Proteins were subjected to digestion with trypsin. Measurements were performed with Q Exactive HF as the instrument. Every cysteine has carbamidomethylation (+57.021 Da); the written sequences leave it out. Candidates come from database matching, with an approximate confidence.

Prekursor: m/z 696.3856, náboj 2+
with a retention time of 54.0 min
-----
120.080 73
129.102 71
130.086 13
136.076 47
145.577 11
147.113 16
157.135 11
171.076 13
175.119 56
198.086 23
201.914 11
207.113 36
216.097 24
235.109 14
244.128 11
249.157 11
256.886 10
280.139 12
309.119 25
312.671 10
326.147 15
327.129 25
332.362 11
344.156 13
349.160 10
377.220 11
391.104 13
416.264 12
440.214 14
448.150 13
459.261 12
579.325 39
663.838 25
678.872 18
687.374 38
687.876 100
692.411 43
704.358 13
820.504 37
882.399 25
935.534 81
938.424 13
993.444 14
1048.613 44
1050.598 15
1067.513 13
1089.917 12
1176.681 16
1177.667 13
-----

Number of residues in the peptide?
Length: 12 residues.

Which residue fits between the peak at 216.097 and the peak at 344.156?
The gap equals 128.059 and corresponds to glutamine (Q), which has a residue mass of 128.059.

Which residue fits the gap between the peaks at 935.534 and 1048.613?
Subtraction gives 113.079, which matches the residue mass of leucine or isoleucine (L/I) (113.084).

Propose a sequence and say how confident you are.
#1 QSQIDKLYAGLR (confidence 0.99)

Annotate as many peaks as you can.
y1 = 175.119, y4 = 416.264, y5 = 579.325, y6 = 692.411, y7 = 820.504, y8 = 935.534, y9 = 1048.613, y10 = 1176.681, b2 = 216.097, b3 = 344.156, y8-H2O++ = 459.261, b2-H2O = 198.086, b3-H2O = 326.147, b3-NH3 = 327.129, b4-NH3 = 440.214, prec-H2O++ = 687.374, prec-NH3++ = 687.876, int(YA-CO) = 207.113, int(YA) = 235.109, int(DK) = 244.128, Imm-Y = 136.076

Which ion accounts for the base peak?
You are looking at prec-NH3++ at m/z 687.876, which corresponds to the whole peptide after loss of ammonia.

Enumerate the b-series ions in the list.
b2 and b3.

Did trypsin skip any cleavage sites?
1 (after K6).

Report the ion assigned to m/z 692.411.
The ion y6 accounts for m/z 692.411: the last 6 residues (LYAGLR), charge 1+.